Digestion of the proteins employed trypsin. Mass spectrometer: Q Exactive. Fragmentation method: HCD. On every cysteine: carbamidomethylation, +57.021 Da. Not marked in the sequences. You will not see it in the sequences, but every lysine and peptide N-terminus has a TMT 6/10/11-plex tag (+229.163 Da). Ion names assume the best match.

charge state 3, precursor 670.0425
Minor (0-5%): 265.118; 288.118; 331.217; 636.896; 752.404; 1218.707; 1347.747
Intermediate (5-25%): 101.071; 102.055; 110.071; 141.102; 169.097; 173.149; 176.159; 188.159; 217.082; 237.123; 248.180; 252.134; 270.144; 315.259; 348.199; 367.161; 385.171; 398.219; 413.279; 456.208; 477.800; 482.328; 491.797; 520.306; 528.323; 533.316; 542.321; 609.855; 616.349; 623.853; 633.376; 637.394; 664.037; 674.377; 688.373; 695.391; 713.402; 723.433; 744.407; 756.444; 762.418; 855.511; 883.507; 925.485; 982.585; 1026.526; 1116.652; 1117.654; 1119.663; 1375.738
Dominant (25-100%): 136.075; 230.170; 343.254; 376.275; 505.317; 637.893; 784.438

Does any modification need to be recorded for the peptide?
No, there is none to report.

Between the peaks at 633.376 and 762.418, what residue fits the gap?
The difference is 129.042, which corresponds to glutamate (E), residue mass 129.043.

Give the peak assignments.
y1	376.28
y2	505.32
y3	633.38
y4	762.42
y5	925.49
y6	1026.53
b1	343.25
b7	982.59
b7(2+)	491.80
b8(2+)	542.32
b9(2+)	623.85
b10	1375.74
b10(2+)	688.37
b11(2+)	752.40
y3-17	616.35
y4-18	744.41
b2-17	482.33
b5-17	723.43
b8-18(2+)	533.32
a1	315.26
a10	1347.75
prec-18(3+)	664.04
immonium Q	101.07
immonium E	102.06
immonium Y	136.08
cleaved tag	230.17

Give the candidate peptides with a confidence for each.
* LRPGSIETYEQEK, 99%

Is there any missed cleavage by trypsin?
Count: 0.

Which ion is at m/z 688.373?
You are looking at b10(2+) at m/z 688.373, which corresponds to the first 10 residues (LRPGSIETYE), charge 2+.